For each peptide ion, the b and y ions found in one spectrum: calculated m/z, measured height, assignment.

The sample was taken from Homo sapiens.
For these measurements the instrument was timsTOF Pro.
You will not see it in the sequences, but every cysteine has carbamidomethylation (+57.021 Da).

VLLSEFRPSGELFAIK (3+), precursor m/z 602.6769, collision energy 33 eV
260.197	87	y2
632.856	63	y11(2+)
697.377	99	y12(2+)
740.893	75	y13(2+)
797.435	73	y14(2+)
845.488	100	b7
853.977	65	y15(2+)
961.535	64	y9
1086.594	41	b10

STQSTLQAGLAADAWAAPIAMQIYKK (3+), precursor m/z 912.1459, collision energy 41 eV
404.178	82	b4
438.271	92	y3
505.225	100	b5
581.836	93	y10(2+)
810.454	44	y6
817.405	45	b8
874.427	21	b9
931.006	77	y17(2+)
959.516	8	y18(2+)
987.511	78	b10
994.575	8	y8
995.035	82	y19(2+)
1058.548	52	b11
1059.064	43	y20(2+)
1091.628	10	y9
1162.665	33	y10
1209.646	58	y23(2+)
1233.702	42	y11

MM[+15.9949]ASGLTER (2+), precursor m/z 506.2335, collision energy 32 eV
405.209	100	y3
575.315	79	y5
662.347	54	y6
733.384	78	y7
880.419	77	y8

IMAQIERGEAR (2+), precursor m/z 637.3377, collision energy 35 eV
246.156	93	y2
432.220	47	y4
444.228	100	b4
588.321	37	y5
686.354	38	b6
830.448	63	y7
1028.519	58	b9
1029.544	22	y9
1099.556	9	b10

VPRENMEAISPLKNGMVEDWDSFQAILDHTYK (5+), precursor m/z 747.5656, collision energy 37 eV
411.224	33	y3
544.790	100	y9(2+)
548.283	33	y4
596.315	41	b5
618.325	62	y10(2+)
669.348	48	b12(2+)
719.354	41	y12(2+)
727.356	19	b6
776.394	44	y6
856.398	43	b7
869.907	65	y14(2+)
889.478	28	y7
927.435	70	b8
933.982	55	b17(2+)
934.429	44	y15(2+)
960.515	64	y8
1040.519	33	b9
1056.017	57	b19(2+)
1088.573	6	y9
1127.551	35	b10
1199.063	58	y20(2+)
1235.642	25	y10
1437.701	43	y12

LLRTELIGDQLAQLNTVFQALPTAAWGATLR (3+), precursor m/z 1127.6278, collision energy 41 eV
389.251	87	y3
460.288	74	y4
517.309	18	y5
570.325	93	b10(2+)
703.389	100	y6
726.451	74	b6
774.426	65	y7
839.535	62	b7
946.510	48	y9
1013.570	58	b18(2+)
1043.563	64	y10
1077.599	70	b19(2+)
1113.118	59	b20(2+)
1121.621	100	y21(2+)
1169.660	74	b21(2+)
1185.650	80	y22(2+)
1328.216	8	y25(2+)
1339.747	8	b25(2+)
1355.743	8	y13
1432.787	32	b26(2+)
1502.811	62	y14

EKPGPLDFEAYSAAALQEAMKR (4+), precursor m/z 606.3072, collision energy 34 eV
505.292	48	y4
544.798	100	y10(2+)
588.314	74	y11(2+)
737.383	60	b7
762.393	58	y6
875.477	53	y7
946.514	54	y8
1017.551	23	y9
1088.588	60	y10

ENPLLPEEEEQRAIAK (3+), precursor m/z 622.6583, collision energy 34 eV
331.234	68	y3
601.804	85	y10(2+)
650.331	74	y11(2+)
686.431	71	y6
706.873	58	y12(2+)
811.941	100	y14(2+)
815.473	44	y7
1073.559	47	y9
1299.654	61	y11

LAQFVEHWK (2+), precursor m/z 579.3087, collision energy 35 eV
333.192	75	y2
460.255	76	b4
470.251	77	y3
599.294	100	y4
698.362	85	y5
845.430	74	y6
973.489	70	y7
1044.526	52	y8

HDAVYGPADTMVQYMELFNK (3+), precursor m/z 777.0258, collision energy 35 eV
408.224	52	y3
423.199	88	b4
463.704	53	b9(2+)
514.228	100	b10(2+)
521.308	45	y4
579.748	68	b11(2+)
586.262	56	b5
586.294	52	y9(2+)
643.283	40	b6
650.351	87	y5
740.336	48	b7
774.843	68	b14(2+)
781.391	45	y6
795.371	81	y13(2+)
811.373	57	b8
840.363	71	b15(2+)
926.400	45	b9
944.455	48	y7
1027.448	46	b10
1072.513	30	y8
1158.488	29	b11
1171.582	57	y9
1257.557	46	b12

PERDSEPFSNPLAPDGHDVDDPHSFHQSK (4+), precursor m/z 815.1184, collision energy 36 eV
484.241	100	y8(2+)
523.233	56	b9(2+)
585.263	69	b5
628.781	57	b11(2+)
714.305	33	b6
909.396	61	y16(2+)
923.921	37	b17(2+)
944.914	51	y17(2+)
967.474	44	y8
1001.456	53	y18(2+)
1145.996	48	b21(2+)
1159.501	33	b10
1296.597	64	y11

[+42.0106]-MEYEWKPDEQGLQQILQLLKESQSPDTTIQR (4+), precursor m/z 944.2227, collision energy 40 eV
303.101	58	b2
415.722	73	y7(2+)
459.238	100	y8(2+)
466.164	61	b3
517.309	65	y4
523.267	60	y9(2+)
595.207	80	b4
618.357	29	y5
695.352	63	y12(2+)
718.295	48	b11(2+)
733.384	53	y6
751.894	55	y13(2+)
781.286	55	b5
808.436	74	y14(2+)
830.437	54	y7
872.465	70	y15(2+)
902.896	76	b14(2+)
917.469	41	y8
929.007	99	y16(2+)
959.438	50	b15(2+)
985.549	87	y17(2+)
1045.527	47	y9
1049.579	60	y18(2+)
1113.608	76	y19(2+)
1121.461	10	b8
1132.559	79	y10
1198.661	88	y21(2+)
1250.503	7	b9
1261.602	62	y11
1378.562	24	b10
1435.583	27	b11
1472.724	43	b24(2+)
1676.726	15	b13

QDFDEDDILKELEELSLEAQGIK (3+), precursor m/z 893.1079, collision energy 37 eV
391.161	36	b3
645.357	100	y6
758.441	30	y7
793.935	59	y14(2+)
795.862	44	b13(2+)
845.473	70	y8
860.383	25	b14(2+)
958.557	32	y9
964.533	39	y17(2+)
1087.599	24	y10
1144.081	77	y20(2+)
1216.642	26	y11